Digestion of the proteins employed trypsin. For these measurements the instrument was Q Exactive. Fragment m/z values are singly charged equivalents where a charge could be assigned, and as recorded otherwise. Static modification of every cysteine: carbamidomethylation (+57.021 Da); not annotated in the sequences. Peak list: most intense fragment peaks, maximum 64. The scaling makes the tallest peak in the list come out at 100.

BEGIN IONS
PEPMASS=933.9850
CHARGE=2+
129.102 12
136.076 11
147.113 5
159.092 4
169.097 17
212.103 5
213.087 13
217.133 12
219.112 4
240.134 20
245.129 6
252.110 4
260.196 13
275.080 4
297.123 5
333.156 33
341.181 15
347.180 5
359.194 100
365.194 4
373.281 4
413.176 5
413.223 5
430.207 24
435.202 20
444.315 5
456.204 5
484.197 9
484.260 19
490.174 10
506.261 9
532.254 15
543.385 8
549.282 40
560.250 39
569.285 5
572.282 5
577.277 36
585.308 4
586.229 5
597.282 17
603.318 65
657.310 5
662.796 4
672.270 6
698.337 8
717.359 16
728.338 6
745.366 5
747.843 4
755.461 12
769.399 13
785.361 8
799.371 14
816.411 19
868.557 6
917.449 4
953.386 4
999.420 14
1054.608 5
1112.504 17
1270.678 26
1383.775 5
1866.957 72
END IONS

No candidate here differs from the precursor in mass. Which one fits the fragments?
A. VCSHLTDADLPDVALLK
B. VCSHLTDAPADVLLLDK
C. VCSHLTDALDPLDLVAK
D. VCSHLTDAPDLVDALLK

A, namely VCSHLTDADLPDVALLK.

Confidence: 0.99
Matched peaks: y(1) 147.113; y(2) 260.196; y(3) 373.281; y(4) 444.315; y(5) 543.385; y(7) 755.461; y(8) 868.557; y(10) 1054.608; y(12) 1270.678; y(13) 1383.775; b(4) 484.197; b(5) 597.282; b(6) 698.337; b(9) 999.420; b(10) 1112.504; b(12)(2+) 662.796; b(14)(2+) 747.843; y(1)-H2O 129.102; a(4) 456.204; a(5) 569.285; parent 1866.957